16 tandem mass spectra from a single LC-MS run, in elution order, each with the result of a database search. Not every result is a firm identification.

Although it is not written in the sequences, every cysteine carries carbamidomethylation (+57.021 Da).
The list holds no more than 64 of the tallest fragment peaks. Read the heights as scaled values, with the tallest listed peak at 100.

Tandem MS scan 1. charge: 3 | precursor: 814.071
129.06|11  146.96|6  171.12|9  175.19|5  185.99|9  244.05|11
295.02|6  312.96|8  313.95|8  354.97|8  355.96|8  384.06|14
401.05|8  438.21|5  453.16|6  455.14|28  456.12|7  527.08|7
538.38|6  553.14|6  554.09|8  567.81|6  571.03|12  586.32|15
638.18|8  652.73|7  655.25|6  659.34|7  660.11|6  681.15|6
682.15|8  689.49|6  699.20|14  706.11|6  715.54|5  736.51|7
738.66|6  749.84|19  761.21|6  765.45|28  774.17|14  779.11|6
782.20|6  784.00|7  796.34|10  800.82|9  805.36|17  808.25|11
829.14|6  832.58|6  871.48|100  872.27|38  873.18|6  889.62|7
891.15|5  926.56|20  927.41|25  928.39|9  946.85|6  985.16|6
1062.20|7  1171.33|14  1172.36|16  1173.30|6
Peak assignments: 146.96 (y1 +K); 244.05 (y2 +P); 774.17 (y7); 1171.33 (y11); 586.32 (y11^2+); 871.48 (y17^2+); 985.16 (y19^2+ +VQ); 401.05 (b4); 571.03 (b6 +AV); 699.20 (b7 +Q); 796.34 (b8 +P); 129.06 (y1-H2O); 354.97 (y3-H2O); 355.96 (y3-NH3); 926.56 (y18-H2O^2+); 312.96 (b3-NH3); 384.06 (b4-NH3); 455.14 (b5-NH3); 553.14 (b6-H2O); 554.09 (b6-NH3); 681.15 (b7-H2O); 682.15 (b7-NH3); 779.11 (b8-NH3); 765.45 (y15-H2O^2+ or y23-H2O^3+); 808.25 (precursor-H2O^3+); 456.12 (b5-NH3 isotope)
Ranking:
#1 QSNAAVQPPSSTTPNSVSGKEEPK [0.90]
From protein: Polyhomeotic-proximal chromatin protein (ph-p, P39769)
Precursor neutral mass: 2439.191 Da

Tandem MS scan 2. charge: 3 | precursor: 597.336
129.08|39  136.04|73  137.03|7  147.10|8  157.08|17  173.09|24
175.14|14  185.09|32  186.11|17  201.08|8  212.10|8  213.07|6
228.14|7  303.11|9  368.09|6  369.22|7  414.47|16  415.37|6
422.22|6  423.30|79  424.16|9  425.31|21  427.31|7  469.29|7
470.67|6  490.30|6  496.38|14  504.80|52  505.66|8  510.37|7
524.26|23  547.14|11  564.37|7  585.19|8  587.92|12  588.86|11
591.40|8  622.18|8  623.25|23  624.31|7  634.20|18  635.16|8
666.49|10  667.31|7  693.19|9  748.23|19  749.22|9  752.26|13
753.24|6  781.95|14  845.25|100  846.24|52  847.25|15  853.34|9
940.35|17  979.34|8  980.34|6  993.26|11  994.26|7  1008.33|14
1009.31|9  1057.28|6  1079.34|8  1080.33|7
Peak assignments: 175.14 (y1 +R); 425.31 (y3 +HL); 524.26 (y4 +V); 623.25 (y5 +V); 752.26 (y6 +E); 853.34 (y7 +T); 427.31 (y7^2+); 940.35 (y8 +S); 470.67 (y8^2+); 781.95 (y14^2+); 564.37 (y15^3+ +K); 228.14 (b2 +VK); 369.22 (b7^2+); 469.29 (b9^2+ +LS); 634.20 (b12^2+ +TEV); 423.30 (b12^3+); 157.08 (y1-H2O); 591.40 (precursor-H2O^3+); 624.31 (y5 isotope); 753.24 (y6 isotope)
Ranking:
#1 VKTEHAALSTEVVHLR [0.99]
From protein: Protein claret segregational (ncd, P20480)
Precursor neutral mass: 1788.986 Da

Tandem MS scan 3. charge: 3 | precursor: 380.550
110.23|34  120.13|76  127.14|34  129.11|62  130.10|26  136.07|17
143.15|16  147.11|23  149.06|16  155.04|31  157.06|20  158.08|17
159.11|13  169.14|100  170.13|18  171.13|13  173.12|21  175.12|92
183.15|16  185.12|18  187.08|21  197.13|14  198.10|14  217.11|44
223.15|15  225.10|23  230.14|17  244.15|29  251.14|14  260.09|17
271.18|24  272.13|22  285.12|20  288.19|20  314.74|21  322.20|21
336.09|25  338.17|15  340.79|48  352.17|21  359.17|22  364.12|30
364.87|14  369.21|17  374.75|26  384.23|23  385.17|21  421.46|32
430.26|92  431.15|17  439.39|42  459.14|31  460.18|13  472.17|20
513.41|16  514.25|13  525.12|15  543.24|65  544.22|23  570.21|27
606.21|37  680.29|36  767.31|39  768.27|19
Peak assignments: 175.12 (y1 +R); 288.19 (y2 +I); 359.17 (y3 +A); 430.26 (y4 +A); 543.24 (y5 +L); 680.29 (y6 +H); 340.79 (y6^2+); 767.31 (y7 +S); 384.23 (y7^2+); 217.11 (a2); 374.75 (precursor-H2O^3+); 431.15 (y4 isotope); 544.22 (y5 isotope); 768.27 (y7 isotope)
Ranking:
#1 LMQSHLAAIR [0.99]
From protein: Interleukin enhancer-binding factor 2 homolog (CG5641, Q9VG73)
Precursor neutral mass: 1138.628 Da

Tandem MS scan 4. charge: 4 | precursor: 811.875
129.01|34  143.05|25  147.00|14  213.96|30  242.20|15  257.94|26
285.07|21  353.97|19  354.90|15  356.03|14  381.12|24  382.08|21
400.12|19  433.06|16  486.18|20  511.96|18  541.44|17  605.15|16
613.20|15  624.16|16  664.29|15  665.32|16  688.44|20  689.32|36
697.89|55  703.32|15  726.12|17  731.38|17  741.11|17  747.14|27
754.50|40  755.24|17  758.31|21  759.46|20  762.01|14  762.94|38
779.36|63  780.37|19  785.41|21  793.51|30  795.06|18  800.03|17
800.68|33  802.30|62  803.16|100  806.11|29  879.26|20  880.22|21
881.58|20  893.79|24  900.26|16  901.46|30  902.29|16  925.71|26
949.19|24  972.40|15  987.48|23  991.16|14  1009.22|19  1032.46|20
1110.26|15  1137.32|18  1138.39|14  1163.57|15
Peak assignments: 147.00 (y1 +K); 758.31 (y7); 893.79 (y19^2+); 925.71 (y30^3+); 143.05 (b2 +AA); 213.96 (b3 +A); 285.07 (b4 +A); 400.12 (b5 +D); 785.41 (b10); 880.22 (b20^2+); 1009.22 (b23^2+ +DAA); 129.01 (y1-H2O); 1137.32 (b26^2+ or y24^2+)
Ranking:
#1 AAAADAAGDAADNGTSKDGEDAADAAAAAPAKESVK [0.90]
From protein: Bacchus (Bacc, Q9VQF7)
Precursor neutral mass: 3243.471 Da

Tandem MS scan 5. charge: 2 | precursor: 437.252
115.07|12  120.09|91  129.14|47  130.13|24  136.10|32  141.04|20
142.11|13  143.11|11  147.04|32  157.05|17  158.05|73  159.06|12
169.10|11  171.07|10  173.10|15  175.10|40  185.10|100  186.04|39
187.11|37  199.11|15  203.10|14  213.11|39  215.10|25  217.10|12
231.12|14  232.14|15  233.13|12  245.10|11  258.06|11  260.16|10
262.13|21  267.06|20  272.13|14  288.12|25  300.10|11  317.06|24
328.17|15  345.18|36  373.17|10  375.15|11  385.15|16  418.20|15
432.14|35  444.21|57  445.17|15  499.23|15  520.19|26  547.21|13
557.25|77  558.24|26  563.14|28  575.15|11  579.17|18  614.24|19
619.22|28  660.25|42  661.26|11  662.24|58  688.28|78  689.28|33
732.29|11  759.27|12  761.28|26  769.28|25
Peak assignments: 175.10 (y1 +R); 232.14 (y2 +G); 345.18 (y3 +I); 444.21 (y4 +V); 557.25 (y5 +L); 688.28 (y6 +M); 759.27 (y7 +A); 317.06 (b3 +NAM); 157.05 (y1-H2O); 215.10 (y2-NH3); 328.17 (y3-NH3); 169.10 (b2-NH3); 300.10 (b3-NH3); 158.05 (a2); 445.17 (y4 isotope); 558.24 (y5 isotope); 689.28 (y6 isotope)
Ranking:
#1 NAMLVIGR [0.99]
From protein: Integrator complex subunit 4 (IntS4, Q9W3E1)
Precursor neutral mass: 872.489 Da

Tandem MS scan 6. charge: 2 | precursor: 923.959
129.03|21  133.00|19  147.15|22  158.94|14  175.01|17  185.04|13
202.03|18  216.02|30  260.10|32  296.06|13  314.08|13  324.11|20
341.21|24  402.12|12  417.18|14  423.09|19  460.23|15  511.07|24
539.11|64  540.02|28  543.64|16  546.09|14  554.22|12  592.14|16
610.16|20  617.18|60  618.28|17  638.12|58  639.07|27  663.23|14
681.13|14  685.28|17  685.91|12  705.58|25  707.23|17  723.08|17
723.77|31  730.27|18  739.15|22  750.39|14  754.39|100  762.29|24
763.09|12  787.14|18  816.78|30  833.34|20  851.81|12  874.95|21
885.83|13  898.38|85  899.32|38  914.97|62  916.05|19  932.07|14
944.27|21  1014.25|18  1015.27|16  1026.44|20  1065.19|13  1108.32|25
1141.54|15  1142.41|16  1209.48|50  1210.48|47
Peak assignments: 147.15 (y1 +K); 260.10 (y2 +L); 460.23 (y4 +AE); 762.29 (y8); 833.34 (y9 +A); 417.18 (y9^2+); 1108.32 (y11 +FQ); 1209.48 (y12 +T); 723.77 (y14^2+ +HV); 816.78 (y15^2+ +W); 216.02 (b2 +SQ); 402.12 (b3 +W); 539.11 (b4 +H); 638.12 (b5 +V); 739.15 (b6 +T); 1014.25 (b8 +FQ); 1142.41 (b10 +AG); 129.03 (y1-H2O); 944.27 (y10-NH3); 511.07 (a4); 610.16 (a5); 914.97 (precursor-H2O^2+); 158.94 (immonium W); 540.02 (b4 isotope); 639.07 (b5 isotope); 763.09 (y8 isotope); 1210.48 (y12 isotope)
Ranking:
#1 SQWHVTFQAGSGTAELK [0.99]
From protein: F-actin-capping protein subunit alpha (cpa, Q9W2N0)
Precursor neutral mass: 1845.903 Da

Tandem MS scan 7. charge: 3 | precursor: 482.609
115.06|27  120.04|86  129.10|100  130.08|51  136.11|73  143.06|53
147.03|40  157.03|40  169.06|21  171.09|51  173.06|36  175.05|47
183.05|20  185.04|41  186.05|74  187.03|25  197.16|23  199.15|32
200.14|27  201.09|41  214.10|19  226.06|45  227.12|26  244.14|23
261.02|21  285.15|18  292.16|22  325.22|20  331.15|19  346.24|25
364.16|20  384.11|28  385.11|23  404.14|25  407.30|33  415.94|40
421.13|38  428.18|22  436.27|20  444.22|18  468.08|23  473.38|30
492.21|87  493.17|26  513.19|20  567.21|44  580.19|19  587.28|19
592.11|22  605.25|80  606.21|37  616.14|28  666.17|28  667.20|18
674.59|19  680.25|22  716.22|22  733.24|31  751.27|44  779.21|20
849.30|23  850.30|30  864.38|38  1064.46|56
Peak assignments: 175.05 (y1 +R); 421.13 (y3 +FV); 492.21 (y4 +A); 605.25 (y5 +L); 733.24 (y6 +Q); 415.94 (y7^2+ +P); 666.17 (y12^2+); 244.14 (b2 +DK); 428.18 (b4 +AL); 616.14 (b6 +ST); 513.19 (b10^2+); 157.03 (y1-H2O); 404.14 (y3-NH3); 226.06 (b2-H2O); 587.28 (y5-H2O or b11^2+); 120.04 (immonium F); 493.17 (y4 isotope); 606.21 (y5 isotope)
Ranking:
#1 DKALSTPQLAFVR [0.99]
From protein: Host cell factor (Hcf, Q9V4C8)
Precursor neutral mass: 1444.805 Da

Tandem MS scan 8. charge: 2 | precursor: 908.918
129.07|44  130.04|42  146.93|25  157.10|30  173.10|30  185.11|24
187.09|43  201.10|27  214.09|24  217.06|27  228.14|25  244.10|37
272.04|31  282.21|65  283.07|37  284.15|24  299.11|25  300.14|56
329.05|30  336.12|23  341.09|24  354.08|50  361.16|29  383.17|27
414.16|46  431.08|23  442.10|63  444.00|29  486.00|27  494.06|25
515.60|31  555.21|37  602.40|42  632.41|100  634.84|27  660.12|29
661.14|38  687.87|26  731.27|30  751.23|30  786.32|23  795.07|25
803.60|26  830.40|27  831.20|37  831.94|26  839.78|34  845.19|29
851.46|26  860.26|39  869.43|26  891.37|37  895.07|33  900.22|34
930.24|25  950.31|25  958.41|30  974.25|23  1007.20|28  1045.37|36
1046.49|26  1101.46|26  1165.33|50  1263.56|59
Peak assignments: 146.93 (y1 +K); 244.10 (y2 +P); 661.14 (y6); 895.07 (y8 +AY); 201.10 (b2 +LS); 300.14 (b3 +V); 431.08 (b4 +M); 129.07 (y1-H2O); 354.08 (y3-H2O); 282.21 (b3-H2O); 173.10 (a2); 272.04 (a3); 900.22 (precursor-H2O^2+)
Ranking:
#1 LSVMMMNDAYSTTQPK [0.90]
From protein: GST-containing FLYWCH zinc-finger protein (gfzf, Q6NP69)
Precursor neutral mass: 1815.821 Da

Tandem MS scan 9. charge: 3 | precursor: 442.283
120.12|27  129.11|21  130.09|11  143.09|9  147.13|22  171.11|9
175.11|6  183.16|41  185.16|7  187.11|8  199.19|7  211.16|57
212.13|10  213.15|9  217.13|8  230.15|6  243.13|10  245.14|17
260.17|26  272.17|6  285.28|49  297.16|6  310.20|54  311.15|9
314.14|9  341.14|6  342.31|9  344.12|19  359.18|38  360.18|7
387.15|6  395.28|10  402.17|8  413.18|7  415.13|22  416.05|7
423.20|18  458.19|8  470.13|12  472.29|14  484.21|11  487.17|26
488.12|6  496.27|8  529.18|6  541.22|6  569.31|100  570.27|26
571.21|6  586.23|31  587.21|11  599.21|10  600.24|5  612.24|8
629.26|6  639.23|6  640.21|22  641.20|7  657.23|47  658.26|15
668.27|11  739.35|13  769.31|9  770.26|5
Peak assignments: 147.13 (y1 +K); 260.17 (y2 +L); 359.18 (y3 +V); 472.29 (y4 +I); 569.31 (y5 +P); 285.28 (y5^2+); 668.27 (y6 +V); 487.17 (b4); 586.23 (b5 +V); 657.23 (b6 +A); 341.14 (y3-H2O); 470.13 (b4-NH3); 639.23 (b6-H2O); 243.13 (b2 or y2-NH3); 484.21 (b9^2+ or y9-H2O^2+); 739.35 (y7 or b7-NH3); 120.12 (immonium F); 360.18 (y3 isotope); 488.12 (b4 isotope); 570.27 (y5 isotope); 587.21 (b5 isotope); 658.26 (b6 isotope)
Ranking:
#1 KNPFVAVPIVLK [0.99]
From protein: Paired amphipathic helix protein Sin3a (Sin3A, A0A0B4K765)
Precursor neutral mass: 1323.827 Da

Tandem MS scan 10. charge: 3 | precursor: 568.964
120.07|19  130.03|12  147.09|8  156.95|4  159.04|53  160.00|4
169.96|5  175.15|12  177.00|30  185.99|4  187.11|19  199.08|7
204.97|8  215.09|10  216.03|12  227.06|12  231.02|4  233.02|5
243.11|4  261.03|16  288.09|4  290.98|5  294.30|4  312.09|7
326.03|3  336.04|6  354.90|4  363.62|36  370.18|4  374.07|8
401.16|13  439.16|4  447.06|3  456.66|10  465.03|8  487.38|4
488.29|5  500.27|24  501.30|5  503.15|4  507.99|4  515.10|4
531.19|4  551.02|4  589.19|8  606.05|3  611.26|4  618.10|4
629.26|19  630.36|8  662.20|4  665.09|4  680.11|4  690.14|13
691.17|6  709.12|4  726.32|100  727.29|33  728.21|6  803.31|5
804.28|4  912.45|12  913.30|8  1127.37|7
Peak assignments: 175.15 (y1 +R); 288.09 (y2 +L); 401.16 (y3 +L); 500.27 (y4 +V); 629.26 (y5 +E); 726.32 (y6 +P); 363.62 (y6^2+); 912.45 (y7 +W); 456.66 (y7^2+); 204.97 (b2 +GF); 336.04 (b3 +M); 465.03 (b4 +E); 665.09 (b6 +IS); 156.95 (y1-H2O); 611.26 (y5-H2O); 447.06 (b4-H2O); 177.00 (a2); 120.07 (immonium F); 159.04 (immonium W); 501.30 (y4 isotope); 630.36 (y5 isotope); 727.29 (y6 isotope); 913.30 (y7 isotope)
Ranking:
#1 GFMEISQWPEVLLR [0.99]
From protein: Integrator complex subunit 1 (IntS1, Q9W1C5)
Precursor neutral mass: 1703.870 Da

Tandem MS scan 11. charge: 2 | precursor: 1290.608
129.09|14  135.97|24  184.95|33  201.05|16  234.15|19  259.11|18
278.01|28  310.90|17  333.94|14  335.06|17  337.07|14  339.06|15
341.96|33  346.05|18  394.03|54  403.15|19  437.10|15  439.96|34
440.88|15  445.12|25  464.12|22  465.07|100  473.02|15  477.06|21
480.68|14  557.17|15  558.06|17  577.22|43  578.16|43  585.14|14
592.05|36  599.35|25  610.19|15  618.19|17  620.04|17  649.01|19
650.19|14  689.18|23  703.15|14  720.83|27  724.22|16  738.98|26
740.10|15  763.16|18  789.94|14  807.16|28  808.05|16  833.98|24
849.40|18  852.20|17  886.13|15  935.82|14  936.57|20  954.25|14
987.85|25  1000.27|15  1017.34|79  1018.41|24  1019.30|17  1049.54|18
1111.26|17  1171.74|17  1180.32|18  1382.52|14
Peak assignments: 234.15 (y2 +SK); 394.03 (y3 +C); 465.07 (y4 +A); 578.16 (y5 +I); 649.01 (y6 +A); 807.16 (y8 +SA); 1017.34 (y10 +PL); 1180.32 (y11 +Y); 610.19 (b5); 738.98 (b6 +E); 852.20 (b7 +L); 129.09 (y1-H2O); 703.15 (y7-NH3); 1000.27 (y10-NH3); 592.05 (b5-H2O); 1382.52 (b12-H2O); 135.97 (immonium Y); 740.10 (b6 isotope); 808.05 (y8 isotope); 1018.41 (y10 isotope)
Ranking:
#1 TDYTEELFSISNYPLSAAIACSK [0.99]
Precursor neutral mass: 2579.201 Da

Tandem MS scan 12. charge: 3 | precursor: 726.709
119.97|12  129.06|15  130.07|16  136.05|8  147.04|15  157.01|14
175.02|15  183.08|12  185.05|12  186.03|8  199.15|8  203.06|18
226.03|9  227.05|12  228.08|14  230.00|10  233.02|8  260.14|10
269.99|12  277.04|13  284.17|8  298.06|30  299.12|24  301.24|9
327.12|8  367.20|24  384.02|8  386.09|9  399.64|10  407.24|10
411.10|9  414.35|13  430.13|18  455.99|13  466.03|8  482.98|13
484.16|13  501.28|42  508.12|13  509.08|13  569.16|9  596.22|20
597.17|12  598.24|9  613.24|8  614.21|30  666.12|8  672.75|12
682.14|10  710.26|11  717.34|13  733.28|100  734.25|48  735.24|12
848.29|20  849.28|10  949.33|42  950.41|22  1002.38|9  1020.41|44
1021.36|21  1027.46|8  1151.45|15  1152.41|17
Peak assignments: 147.04 (y1 +K); 260.14 (y2 +L); 407.24 (y3 +F); 508.12 (y4 +T); 733.28 (y6 +PQ); 367.20 (y6^2+); 848.29 (y7 +D); 949.33 (y8 +T); 1020.41 (y9 +A); 1151.45 (y10 +M); 203.06 (b2 +DS); 430.13 (b4 +LN); 501.28 (b5 +A); 614.21 (b6 +L); 1027.46 (b10); 666.12 (b13^2+ +MAT); 129.06 (y1-H2O); 1002.38 (y9-H2O); 298.06 (b3-H2O); 484.16 (b5-NH3); 596.22 (b6-H2O); 710.26 (b7-NH3); 175.02 (a2); 119.97 (immonium F); 734.25 (y6 isotope); 849.28 (y7 isotope); 950.41 (y8 isotope); 1021.36 (y9 isotope)
Ranking:
#1 DSLNALLAQTMATDPQTFLK [0.99]
From protein: Kismet, isoform C (kis, B7Z002)
Precursor neutral mass: 2177.105 Da

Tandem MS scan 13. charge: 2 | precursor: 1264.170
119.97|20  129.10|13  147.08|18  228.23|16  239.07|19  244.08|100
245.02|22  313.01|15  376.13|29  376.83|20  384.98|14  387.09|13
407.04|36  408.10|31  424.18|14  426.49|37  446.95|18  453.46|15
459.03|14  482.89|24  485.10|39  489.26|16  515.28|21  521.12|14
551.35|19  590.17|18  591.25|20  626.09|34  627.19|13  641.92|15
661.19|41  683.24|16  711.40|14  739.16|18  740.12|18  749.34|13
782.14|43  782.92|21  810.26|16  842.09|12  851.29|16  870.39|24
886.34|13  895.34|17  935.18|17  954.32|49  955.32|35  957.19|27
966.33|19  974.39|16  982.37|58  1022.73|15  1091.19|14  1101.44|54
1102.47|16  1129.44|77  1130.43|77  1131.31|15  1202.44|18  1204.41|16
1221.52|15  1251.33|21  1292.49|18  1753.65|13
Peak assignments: 376.13 (y3 +NSR); 489.26 (y4 +I); 590.17 (y5 +T); 661.19 (y6 +A); 974.39 (y9 +SLI); 1202.44 (y11 +LD); 313.01 (b3 +ALQ); 810.26 (b7); 1753.65 (b16); 244.08 (y2-H2O); 424.18 (b4-NH3); 551.35 (b5-H2O)
Ranking:
#1 ALQQQQIGTLEDLDSLIATINSR [0.90]
From protein: Actin-related protein 5 (Arp5, Q9VEC3)
Precursor neutral mass: 2526.325 Da

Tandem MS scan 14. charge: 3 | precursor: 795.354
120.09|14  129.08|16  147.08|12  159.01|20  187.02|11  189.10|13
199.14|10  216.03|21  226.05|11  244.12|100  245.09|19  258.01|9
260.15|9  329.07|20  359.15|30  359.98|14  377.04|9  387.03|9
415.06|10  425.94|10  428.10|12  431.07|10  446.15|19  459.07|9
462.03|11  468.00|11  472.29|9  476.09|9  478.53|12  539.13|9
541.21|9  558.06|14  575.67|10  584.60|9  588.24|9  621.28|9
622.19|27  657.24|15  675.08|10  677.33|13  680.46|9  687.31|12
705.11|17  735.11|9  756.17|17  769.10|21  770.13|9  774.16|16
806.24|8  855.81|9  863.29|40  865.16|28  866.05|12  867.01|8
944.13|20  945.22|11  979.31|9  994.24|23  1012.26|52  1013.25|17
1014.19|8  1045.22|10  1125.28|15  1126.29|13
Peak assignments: 147.08 (y1 +K); 244.12 (y2 +P); 359.15 (y3 +D); 446.15 (y4 +S); 705.11 (y6 +CV); 865.16 (y7 +C); 1012.26 (y8 +F); 1125.28 (y9 +I); 675.08 (b6); 774.16 (b7 +V); 1045.22 (b10 +EAA); 226.05 (y2-H2O); 428.10 (y4-H2O); 994.24 (y8-H2O); 558.06 (b5-H2O); 756.17 (b7-H2O); 621.28 (b12-H2O^2+); 120.09 (immonium F); 866.05 (y7 isotope); 1126.29 (y9 isotope)
Ranking:
#1 DTPM(+15.99)DVVEAADVIFCCVSDPK [0.99]
From protein: Cytokine-like nuclear factor N-PAC (Ndf, Q8T079)
Precursor neutral mass: 2383.040 Da

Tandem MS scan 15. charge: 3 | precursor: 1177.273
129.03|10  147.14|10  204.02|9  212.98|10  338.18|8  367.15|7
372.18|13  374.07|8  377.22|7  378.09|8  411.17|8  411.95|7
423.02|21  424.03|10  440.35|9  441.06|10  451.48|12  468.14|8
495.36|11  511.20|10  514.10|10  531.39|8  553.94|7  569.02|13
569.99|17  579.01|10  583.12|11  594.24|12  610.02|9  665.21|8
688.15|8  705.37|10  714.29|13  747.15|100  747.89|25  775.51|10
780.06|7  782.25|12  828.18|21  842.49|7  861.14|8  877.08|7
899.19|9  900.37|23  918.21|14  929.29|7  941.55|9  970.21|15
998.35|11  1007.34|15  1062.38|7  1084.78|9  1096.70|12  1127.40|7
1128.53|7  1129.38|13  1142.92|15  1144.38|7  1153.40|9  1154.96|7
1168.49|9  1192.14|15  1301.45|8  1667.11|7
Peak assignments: 147.14 (y1 +K); 714.29 (y8); 828.18 (y10 +GG); 998.35 (y12 +VA); 747.15 (y18^2+); 918.21 (y22^2+); 441.06 (b4); 970.21 (b19^2+); 1096.70 (b22^2+ +VPG); 1153.40 (b23^2+ +L); 129.03 (y1-H2O); 423.02 (b4-H2O); 569.99 (b5-H2O); 1062.38 (b10-H2O); 688.15 (a6); 899.19 (y11 or b9-H2O); 1168.49 (y14 or y27^2+)
Ranking:
#1 (-17.03)-QDLTFQGSGYNM(+15.99)SPLGVSGVPGLGGLVAGGVAGVAVAK [0.60]
Precursor neutral mass: 3528.797 Da

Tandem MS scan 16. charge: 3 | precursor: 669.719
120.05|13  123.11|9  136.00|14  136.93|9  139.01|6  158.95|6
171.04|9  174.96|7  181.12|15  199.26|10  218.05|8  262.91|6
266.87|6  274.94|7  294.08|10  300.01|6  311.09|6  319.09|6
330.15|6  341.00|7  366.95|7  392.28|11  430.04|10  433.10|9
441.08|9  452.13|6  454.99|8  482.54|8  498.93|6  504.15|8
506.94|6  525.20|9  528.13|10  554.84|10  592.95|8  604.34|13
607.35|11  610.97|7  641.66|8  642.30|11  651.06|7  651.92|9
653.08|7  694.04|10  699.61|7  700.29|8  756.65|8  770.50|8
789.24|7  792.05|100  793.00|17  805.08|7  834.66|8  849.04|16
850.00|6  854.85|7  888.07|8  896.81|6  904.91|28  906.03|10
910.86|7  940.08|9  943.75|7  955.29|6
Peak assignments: 525.20 (y5); 506.94 (y9^2+); 642.30 (y12^2+ +ASL); 756.65 (y14^2+ +LD); 792.05 (y15^2+ +A); 904.91 (y17^2+ +LI); 199.26 (b2 +PT); 181.12 (b2-H2O); 294.08 (b3-H2O); 171.04 (a2); 607.35 (b12^2+ or y11^2+)
Ranking:
#1 PTLIALDASLSMLRPVPGR [0.99]
From protein: Integrator complex subunit 14 (IntS14, Q9VPY0)
Precursor neutral mass: 2006.135 Da

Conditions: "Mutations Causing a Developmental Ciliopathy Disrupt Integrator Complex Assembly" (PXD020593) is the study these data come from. Species in the dataset: Drosophila melanogaster and Homo sapiens. The study identifies INTS13 germline variants in families with an oral-facial-digital ciliopathy and tests how they affect Integrator complex assembly. These runs are affinity pull-downs from nuclear extracts of S2 cells expressing tagged wild-type INTS13, the two patient-derived INTS13 variants, or INTS15, compared with control pull-downs, to identify co-purifying Integrator subunits. Recorded for this sample: strain: S2. Proteins were proteolysed with trypsin. Source instrument: Orbitrap Fusion. The fragment scans are low resolution (about ±0.5 m/z).